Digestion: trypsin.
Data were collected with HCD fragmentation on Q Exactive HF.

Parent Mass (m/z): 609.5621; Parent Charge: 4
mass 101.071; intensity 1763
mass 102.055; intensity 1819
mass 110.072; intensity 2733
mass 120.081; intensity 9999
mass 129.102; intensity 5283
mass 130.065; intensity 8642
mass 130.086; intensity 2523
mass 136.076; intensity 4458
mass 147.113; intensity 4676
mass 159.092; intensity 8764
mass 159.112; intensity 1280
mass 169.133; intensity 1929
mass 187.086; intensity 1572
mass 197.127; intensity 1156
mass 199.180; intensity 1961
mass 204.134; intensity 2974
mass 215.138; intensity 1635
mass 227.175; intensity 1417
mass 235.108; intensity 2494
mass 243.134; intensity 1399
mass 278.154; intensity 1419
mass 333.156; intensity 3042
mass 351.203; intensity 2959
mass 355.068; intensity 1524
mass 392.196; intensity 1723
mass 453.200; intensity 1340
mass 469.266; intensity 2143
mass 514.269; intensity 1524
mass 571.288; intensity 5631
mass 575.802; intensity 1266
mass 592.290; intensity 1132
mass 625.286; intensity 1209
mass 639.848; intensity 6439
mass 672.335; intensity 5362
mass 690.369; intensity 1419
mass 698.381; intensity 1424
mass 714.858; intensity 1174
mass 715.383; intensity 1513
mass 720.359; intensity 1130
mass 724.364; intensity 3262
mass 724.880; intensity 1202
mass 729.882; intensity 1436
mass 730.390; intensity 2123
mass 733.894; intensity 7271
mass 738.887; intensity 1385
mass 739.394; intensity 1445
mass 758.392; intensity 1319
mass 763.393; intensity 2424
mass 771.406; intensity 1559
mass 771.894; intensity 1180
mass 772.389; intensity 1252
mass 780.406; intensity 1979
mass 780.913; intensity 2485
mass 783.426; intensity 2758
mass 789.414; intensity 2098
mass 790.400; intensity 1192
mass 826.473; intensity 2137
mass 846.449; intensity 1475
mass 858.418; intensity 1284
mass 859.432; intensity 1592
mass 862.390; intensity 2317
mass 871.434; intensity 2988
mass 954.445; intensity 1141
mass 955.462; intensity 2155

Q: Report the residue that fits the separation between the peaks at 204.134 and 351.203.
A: The spacing comes out at 147.069. That corresponds to phenylalanine (F), residue mass 147.068.

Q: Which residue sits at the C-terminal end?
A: Lysine (K).

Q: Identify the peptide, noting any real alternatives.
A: LEAVREKPPEEPTTWTGYFGK (0.99)

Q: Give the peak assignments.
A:
imm F	120.081
imm W	159.092
b11^2+	639.848
y5	571.288
y6	672.335
y1-H2O	129.102
y1	147.113
imm Y	136.076
y2	204.134
y3	351.203
y1-NH3	130.086
b14-H2O^2+ iso1	780.913
b7	826.473
b13-H2O^2+ iso1	730.390
b14^2+	789.414
b14-H2O^2+	780.406
imm E	102.055
a2	215.138
y4	514.269
b13^2+ iso1	739.394
b13-H2O^2+	729.882
b6	698.381
b2	243.134
b13^2+	738.887
internal-PPEE	453.200
y7	858.418

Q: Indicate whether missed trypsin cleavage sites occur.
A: 1: after R5.